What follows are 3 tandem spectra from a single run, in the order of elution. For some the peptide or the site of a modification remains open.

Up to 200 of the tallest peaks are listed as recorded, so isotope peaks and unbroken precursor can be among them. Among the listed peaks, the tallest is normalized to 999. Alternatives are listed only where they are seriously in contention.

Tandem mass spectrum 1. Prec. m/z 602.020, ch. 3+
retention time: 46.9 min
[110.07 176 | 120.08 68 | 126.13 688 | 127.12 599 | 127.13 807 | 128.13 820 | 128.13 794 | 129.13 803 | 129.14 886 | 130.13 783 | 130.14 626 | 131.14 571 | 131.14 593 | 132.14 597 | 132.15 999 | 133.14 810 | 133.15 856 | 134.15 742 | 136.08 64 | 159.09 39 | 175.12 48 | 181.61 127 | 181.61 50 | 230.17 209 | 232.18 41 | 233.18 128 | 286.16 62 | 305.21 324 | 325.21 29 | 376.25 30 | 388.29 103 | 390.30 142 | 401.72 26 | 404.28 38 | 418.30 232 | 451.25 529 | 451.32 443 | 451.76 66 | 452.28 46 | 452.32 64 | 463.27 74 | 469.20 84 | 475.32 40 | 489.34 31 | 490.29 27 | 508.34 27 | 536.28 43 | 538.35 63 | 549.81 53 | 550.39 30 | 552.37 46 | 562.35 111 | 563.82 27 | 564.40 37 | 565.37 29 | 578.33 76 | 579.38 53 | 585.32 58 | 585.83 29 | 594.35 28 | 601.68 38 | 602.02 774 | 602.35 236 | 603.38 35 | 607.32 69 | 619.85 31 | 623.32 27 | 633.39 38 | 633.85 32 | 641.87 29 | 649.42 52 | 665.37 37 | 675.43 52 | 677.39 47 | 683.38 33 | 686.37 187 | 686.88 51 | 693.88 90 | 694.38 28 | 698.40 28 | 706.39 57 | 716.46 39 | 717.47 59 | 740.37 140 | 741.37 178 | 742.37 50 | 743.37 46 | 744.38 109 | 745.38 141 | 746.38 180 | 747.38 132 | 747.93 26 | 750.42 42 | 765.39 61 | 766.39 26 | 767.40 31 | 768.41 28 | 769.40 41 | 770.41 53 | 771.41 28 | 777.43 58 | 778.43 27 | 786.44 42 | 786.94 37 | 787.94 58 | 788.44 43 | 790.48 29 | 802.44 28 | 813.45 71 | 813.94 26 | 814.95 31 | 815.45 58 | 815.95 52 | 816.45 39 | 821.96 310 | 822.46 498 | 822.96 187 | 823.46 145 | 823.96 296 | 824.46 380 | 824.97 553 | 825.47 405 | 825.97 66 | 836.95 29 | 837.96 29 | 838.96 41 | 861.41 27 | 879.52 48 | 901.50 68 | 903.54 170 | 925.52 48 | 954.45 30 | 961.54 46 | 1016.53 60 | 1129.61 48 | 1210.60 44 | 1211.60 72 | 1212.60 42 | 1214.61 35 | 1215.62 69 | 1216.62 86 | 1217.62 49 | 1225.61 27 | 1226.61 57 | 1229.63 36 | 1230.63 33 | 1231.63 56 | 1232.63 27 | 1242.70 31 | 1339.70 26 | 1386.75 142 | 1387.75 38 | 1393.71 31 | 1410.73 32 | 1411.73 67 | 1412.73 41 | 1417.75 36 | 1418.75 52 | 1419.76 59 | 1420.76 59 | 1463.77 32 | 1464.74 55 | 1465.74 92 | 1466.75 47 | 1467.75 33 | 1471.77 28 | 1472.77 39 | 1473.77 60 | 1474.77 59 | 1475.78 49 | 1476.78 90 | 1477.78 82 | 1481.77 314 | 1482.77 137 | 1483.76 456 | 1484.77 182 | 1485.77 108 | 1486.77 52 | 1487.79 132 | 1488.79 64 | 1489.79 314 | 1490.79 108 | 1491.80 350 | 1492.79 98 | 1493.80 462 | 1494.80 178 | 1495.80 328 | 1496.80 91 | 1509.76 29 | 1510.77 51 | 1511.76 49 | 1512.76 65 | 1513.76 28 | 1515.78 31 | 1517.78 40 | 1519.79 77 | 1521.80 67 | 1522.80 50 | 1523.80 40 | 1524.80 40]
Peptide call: [TMTpro]-IGSLIDVNQSK[TMTpro] plus a sodium ion in place of a proton (+21.982 Da), site not determined
Match confidence: toss-up, 40%
Peak annotations: y1 = 451.32, y2 = 538.35, y5 = 879.52, y6 = 1016.53, y7 = 1129.61, y8 = 1242.70, y9++ = 665.37, y10 = 1386.75, y10++ = 693.88, b1 = 418.30, b2 = 475.32, b3 = 562.35, b4 = 675.43, b6 = 925.52, a1 = 390.30, parent+++ = 602.02, intact tag = 305.21, reporter ion = 126.13, reporter ion = 127.12, reporter ion = 127.13, reporter ion = 128.13, reporter ion = 128.13, reporter ion = 129.13, reporter ion = 129.14, reporter ion = 130.13, reporter ion = 130.14, reporter ion = 131.14, reporter ion = 131.14, reporter ion = 132.14, reporter ion = 132.15, reporter ion = 133.14, reporter ion = 133.15, reporter ion = 134.15, y1 M+1 = 452.32, parent+++ M+1 = 602.35, y10++ M+1 = 694.38, y10 M+1 = 1387.75

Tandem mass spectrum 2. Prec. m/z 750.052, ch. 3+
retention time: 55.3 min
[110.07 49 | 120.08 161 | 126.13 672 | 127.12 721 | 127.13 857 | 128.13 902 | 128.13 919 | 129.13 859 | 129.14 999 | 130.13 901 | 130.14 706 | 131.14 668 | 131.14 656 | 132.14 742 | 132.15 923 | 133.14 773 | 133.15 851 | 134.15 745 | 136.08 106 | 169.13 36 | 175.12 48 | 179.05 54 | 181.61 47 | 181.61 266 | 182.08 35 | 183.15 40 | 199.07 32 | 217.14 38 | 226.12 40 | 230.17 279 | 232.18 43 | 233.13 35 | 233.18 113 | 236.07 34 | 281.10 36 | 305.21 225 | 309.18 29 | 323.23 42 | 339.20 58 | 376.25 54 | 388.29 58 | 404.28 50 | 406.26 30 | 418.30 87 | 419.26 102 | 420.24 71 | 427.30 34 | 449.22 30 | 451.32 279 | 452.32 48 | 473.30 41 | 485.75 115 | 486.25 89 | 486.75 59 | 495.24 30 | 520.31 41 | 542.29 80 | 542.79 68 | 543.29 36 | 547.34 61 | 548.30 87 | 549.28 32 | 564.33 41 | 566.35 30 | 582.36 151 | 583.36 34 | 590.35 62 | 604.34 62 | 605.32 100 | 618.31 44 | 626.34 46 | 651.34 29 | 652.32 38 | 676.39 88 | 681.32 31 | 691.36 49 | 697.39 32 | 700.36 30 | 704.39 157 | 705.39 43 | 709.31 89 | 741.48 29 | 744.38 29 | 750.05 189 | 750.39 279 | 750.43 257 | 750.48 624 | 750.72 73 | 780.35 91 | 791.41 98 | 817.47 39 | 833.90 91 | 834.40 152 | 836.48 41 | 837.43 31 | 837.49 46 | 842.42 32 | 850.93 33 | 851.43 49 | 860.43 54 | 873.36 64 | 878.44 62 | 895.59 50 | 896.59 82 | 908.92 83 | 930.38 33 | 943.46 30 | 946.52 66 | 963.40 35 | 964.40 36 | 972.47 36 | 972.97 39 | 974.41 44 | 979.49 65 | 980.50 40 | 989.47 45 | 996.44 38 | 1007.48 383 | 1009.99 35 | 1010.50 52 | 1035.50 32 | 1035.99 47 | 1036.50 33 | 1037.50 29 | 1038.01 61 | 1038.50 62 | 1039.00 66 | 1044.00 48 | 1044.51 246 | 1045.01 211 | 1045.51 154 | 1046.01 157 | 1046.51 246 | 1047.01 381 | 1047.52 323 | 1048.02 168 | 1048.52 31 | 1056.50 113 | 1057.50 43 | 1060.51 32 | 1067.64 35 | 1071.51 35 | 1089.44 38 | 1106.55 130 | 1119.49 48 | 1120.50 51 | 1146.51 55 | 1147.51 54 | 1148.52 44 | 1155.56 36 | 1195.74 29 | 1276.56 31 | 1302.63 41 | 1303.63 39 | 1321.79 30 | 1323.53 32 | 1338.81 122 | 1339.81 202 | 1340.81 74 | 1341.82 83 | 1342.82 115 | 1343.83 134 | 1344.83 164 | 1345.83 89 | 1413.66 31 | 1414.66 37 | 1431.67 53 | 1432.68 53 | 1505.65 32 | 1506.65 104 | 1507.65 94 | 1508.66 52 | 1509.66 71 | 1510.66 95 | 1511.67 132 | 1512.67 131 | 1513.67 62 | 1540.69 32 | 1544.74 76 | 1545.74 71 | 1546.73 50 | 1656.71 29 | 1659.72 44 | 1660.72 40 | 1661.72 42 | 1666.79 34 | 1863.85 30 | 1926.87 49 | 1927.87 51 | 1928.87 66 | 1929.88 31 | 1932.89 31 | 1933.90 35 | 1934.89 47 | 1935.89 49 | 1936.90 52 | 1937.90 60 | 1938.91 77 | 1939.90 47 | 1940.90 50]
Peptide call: [TMTpro]-NEGVIEFVSYSDMK[TMTpro] with a sodium ion in place of a proton (+21.982 Da); the site is not settled
Match confidence: very likely, 90%
Peak annotations: y1 = 451.32, y2 = 582.36, y6 = 1056.50, y7 = 1155.56, y8 = 1302.63, y9 = 1431.67, y12++ = 850.93, b1 = 419.26, b2 = 548.30, b3 = 605.32, b4 = 704.39, b5 = 817.47, b6 = 946.52, b12 = 1666.79, y9-H2O = 1413.66, y9-NH3 = 1414.66, y12-NH3++ = 842.42, a2 = 520.31, a4 = 676.39, parent-NH3+++ = 744.38, parent+++ = 750.05, Imm-F = 120.08, Imm-Y = 136.08, intact tag = 305.21, reporter ion = 126.13, reporter ion = 127.12, reporter ion = 127.13, reporter ion = 128.13, reporter ion = 128.13, reporter ion = 129.13, reporter ion = 129.14, reporter ion = 130.13, reporter ion = 130.14, reporter ion = 131.14, reporter ion = 131.14, reporter ion = 132.14, reporter ion = 132.15, reporter ion = 133.14, reporter ion = 133.15, reporter ion = 134.15, y1 M+1 = 452.32, y2 M+1 = 583.36, b4 M+1 = 705.39, parent+++ M+1 = 750.39, parent+++ M+2 = 750.72, y12++ M+1 = 851.43, y6 M+1 = 1057.50, y8 M+1 = 1303.63, y9 M+1 = 1432.68

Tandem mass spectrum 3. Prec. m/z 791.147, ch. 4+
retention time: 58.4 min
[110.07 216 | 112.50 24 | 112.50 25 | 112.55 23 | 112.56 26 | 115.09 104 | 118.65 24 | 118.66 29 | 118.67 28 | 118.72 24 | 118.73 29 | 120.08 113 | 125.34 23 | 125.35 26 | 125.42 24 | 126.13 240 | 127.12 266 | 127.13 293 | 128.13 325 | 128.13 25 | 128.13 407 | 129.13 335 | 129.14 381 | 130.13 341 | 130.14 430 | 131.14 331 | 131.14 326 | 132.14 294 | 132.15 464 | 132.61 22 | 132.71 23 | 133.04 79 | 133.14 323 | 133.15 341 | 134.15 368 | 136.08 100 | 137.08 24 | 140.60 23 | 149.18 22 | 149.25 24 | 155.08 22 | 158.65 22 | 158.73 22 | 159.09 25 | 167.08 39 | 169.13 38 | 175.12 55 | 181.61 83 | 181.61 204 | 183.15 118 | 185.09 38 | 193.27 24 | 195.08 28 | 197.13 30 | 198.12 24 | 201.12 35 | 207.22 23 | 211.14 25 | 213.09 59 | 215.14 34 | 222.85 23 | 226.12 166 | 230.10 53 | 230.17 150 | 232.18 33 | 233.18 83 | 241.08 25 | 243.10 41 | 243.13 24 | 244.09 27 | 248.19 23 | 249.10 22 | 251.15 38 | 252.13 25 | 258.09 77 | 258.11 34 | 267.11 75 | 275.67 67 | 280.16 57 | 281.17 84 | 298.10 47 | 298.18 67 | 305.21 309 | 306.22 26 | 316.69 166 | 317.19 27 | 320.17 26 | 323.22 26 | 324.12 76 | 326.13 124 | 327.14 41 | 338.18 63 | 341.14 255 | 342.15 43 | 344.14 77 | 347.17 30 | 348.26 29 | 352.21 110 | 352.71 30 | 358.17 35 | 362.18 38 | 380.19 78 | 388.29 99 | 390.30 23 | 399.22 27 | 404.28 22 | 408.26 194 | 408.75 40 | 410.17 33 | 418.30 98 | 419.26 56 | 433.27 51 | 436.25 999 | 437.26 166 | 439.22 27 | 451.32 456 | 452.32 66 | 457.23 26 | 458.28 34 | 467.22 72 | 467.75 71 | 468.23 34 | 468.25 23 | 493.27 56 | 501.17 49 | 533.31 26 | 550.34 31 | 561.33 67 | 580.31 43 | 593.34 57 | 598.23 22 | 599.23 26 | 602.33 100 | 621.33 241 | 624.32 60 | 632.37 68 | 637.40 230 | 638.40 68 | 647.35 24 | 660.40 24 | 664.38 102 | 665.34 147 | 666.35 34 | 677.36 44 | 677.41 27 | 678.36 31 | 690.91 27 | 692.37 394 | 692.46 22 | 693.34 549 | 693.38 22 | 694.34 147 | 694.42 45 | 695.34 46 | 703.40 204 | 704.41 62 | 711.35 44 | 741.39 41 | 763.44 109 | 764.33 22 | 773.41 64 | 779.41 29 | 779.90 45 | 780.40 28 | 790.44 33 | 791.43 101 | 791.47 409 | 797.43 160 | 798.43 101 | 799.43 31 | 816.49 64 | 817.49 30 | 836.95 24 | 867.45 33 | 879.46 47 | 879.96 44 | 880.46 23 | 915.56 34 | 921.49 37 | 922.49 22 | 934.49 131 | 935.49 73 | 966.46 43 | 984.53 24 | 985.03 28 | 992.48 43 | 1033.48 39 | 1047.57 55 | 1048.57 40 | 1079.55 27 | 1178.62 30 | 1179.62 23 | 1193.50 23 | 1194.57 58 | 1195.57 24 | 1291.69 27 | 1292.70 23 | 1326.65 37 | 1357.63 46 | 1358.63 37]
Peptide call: [TMTpro]-MPC[Carbamidomethyl]PQDC[Carbamidomethyl]PISLHELMIHC[Carbamidomethyl]WK[TMTpro] picked at isotope +1
Match confidence: near certain, 99%
Monoisotopic mass: 3159.5446 Da
Explained intensity: 61%
Bond coverage: 14 of 19
Peak annotations: y1 = 451.32, y2 = 637.40, y3 = 797.43, y3++ = 399.22, y4 = 934.49, y4++ = 467.75, y5 = 1047.57, y6 = 1178.62, y7 = 1291.69, y9++ = 779.41, y11++ = 879.46, y13++ = 984.53, b1 = 436.25, b2 = 533.31, b3 = 693.34, b6 = 1033.48, b7 = 1193.50, a1 = 408.26, a3 = 665.34, internal-PIS-H2O = 280.16, internal-PIS = 298.18, internal-SLH-H2O = 320.17, internal-SLH = 338.18, internal-PQD = 341.14, internal-LHE-H2O = 362.18, internal-LHE = 380.19, internal-SLHE = 467.22, internal-LHEL = 493.27, internal-C[Carbamidomethyl]PQD = 501.17, internal-PC[Carbamidomethyl]PQD = 598.23, internal-PISLHE = 677.36, Imm-H = 110.07, Imm-C(cam) = 133.04, Imm-W = 159.09, intact tag = 305.21, reporter ion = 126.13, reporter ion = 127.12, reporter ion = 127.13, reporter ion = 128.13, reporter ion = 128.13, reporter ion = 128.13, reporter ion = 129.13, reporter ion = 129.14, reporter ion = 130.13, reporter ion = 130.14, reporter ion = 131.14, reporter ion = 131.14, reporter ion = 132.14, reporter ion = 132.15, reporter ion = 133.14, reporter ion = 133.15, reporter ion = 134.15, intact tag M+1 = 306.22, internal-PQD M+1 = 342.15, b1 M+1 = 437.26, y1 M+1 = 452.32, internal-SLHE M+1 = 468.23, y4++ M+1 = 468.25, internal-PC[Carbamidomethyl]PQD M+1 = 599.23, y2 M+1 = 638.40, a3 M+1 = 666.35, b3 M+1 = 694.34, b3 M+2 = 695.34, y9++ M+1 = 779.90, y9++ M+2 = 780.40, y3 M+1 = 798.43, y3 M+2 = 799.43, y11++ M+1 = 879.96, y11++ M+2 = 880.46, y4 M+1 = 935.49, y13++ M+1 = 985.03, y5 M+1 = 1048.57, y6 M+1 = 1179.62, y7 M+1 = 1292.70

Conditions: Biological source: Homo sapiens. The study asks why Merkel cell carcinoma cells are sensitive to PRMT5 inhibition. Cells were treated with a PRMT5 inhibitor for 4, 8 or 12 days and profiled by multiplexed TMT proteomics, alongside CRISPR screening and transcriptome analysis of detained intron splicing. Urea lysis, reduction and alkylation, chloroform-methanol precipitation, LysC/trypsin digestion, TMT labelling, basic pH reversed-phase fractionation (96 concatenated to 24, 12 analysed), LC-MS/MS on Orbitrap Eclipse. Recorded for this sample: material: Merkel cell carcinoma cells. Cleaved with trypsin. The spectra come from Orbitrap Eclipse, and fragmentation was by HCD.